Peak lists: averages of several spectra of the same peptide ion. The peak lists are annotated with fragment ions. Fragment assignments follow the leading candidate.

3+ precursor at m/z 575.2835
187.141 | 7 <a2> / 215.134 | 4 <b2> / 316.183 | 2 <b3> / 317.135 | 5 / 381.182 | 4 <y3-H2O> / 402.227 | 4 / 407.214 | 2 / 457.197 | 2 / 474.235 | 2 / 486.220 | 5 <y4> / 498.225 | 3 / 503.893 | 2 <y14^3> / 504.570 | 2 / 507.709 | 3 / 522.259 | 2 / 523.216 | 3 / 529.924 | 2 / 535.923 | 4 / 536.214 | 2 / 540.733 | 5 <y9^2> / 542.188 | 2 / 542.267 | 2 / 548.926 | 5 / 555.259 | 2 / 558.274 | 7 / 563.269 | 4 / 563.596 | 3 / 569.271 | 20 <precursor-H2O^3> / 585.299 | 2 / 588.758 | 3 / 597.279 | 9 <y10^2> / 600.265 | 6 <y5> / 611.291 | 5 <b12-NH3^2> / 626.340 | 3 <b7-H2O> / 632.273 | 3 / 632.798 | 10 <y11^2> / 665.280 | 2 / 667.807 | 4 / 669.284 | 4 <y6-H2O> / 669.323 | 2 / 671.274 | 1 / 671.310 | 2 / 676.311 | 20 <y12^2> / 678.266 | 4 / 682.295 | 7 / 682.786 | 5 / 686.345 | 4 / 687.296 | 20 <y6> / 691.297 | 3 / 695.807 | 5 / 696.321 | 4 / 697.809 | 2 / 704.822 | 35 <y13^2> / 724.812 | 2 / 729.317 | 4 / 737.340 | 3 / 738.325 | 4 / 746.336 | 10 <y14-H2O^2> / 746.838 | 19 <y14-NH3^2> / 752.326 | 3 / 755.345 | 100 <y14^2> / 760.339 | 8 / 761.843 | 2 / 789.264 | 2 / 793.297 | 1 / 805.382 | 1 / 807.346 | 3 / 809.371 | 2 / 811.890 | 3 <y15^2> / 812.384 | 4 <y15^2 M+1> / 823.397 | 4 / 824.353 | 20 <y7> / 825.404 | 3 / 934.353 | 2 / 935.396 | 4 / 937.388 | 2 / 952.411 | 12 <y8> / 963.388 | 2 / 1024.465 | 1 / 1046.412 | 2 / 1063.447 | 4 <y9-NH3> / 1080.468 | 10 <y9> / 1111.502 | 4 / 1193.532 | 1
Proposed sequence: TLTGSALQQHSNSHDK
Chance of being right: 0.99
Modified residues: none
Molecular formula: C70H114N24O27
Share of listed intensity explained: 66%
Bond coverage: 12 of 15
Order not shown by the fragments: S13-K16

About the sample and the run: Organism of origin: Zea mays. Fragmentation by CID.